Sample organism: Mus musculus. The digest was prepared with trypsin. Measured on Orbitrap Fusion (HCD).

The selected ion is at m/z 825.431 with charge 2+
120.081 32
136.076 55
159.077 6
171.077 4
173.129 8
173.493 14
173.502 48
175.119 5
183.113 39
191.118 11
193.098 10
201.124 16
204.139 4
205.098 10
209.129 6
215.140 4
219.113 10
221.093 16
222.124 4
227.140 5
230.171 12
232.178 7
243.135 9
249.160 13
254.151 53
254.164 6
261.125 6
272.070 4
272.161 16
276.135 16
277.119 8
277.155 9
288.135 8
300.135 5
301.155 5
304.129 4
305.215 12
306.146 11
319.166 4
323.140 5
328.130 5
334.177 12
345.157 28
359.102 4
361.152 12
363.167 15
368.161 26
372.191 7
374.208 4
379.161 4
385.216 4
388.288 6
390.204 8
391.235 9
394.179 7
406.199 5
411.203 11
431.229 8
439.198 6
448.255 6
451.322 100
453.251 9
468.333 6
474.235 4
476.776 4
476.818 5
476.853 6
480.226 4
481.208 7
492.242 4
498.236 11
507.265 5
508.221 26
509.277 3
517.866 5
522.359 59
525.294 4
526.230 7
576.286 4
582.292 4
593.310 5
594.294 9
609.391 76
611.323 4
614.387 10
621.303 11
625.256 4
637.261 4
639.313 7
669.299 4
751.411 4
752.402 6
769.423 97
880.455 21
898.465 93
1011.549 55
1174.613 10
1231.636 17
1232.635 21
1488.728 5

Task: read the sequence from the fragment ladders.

Converting the precursor at m/z 825.431 (2+) to neutral mass gives 1648.847 Da.

Here is the y series, read from the C-terminus and starting from water plus a proton (19.018):
y1 451.322: +432.304 = K(+304.21)
y2 522.359: +71.037 = A
y3 609.391: +87.032 = S
y4 769.423: +160.032 = C(+57.02)
y5 898.465: +129.042 = E
y6 1011.549: +113.084 = L/I
y7 1174.613: +163.064 = Y
y8 1231.636: +57.023 = G
Beyond the last y ion, up to the whole peptide (MH+): 418.22 = an open gap

b series, read from the N-terminus, starting from a proton (1.007):
b2 201.124: +200.117 = a gap (could be L/I + S, or T + V, in either order)
b3 272.161: +71.037 = A
b? 639.313: +367.152 = an open gap
b? 752.402: +113.089 = L/I

Between the cleavages of b 272.161 and y 1231.636, by the precursor mass: 147.07 = F

Sequence with mass gaps: [200.117]AFGYLEC(+57.02)SAK(+304.21). I and L are not distinguished.

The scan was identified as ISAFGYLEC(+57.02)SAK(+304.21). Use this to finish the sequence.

Gap 200.117 -> IS (200.116)
Its calculated mass is 1648.846 Da, and the precursor gives 1648.847.

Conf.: confident, 99%
Assignments: 451.32 is y1, 769.42 is y4, 898.47 is y5, 609.39 is y3, 522.36 is y2, 136.08 is imm Y, 1011.55 is y6, 254.15 is b3-H2O, 183.11 is b2-H2O, 120.08 is imm F, 368.16 is int. FGY, 880.46 is y5-H2O, 1232.64 is y8 13C, 1231.64 is y8, 276.14 is int. AFG, 221.09 is int. GY, 201.12 is b2, 272.16 is b3, 363.17 is int. SAFG, 249.16 is int. YL-CO, 334.18 is int. GYL, 305.22 is tag ion, 306.15 is int. SAF, 621.30 is b6-H2O, 191.12 is int. AF-CO, 1174.61 is y7, 219.11 is int. AF, 205.10 is int. FG, 193.10 is int. GY-CO, 243.14 is int. LE, 277.16 is int. YL, 288.14 is int. SAF-H2O, 173.13 is a2, 639.31 is b6, 159.08 is int. SA, 439.20 is int. AFGY, 752.40 is b7, 406.20 is int. YLE, 215.14 is int. LE-CO, 751.41 is y4-H2O, 611.32 is a6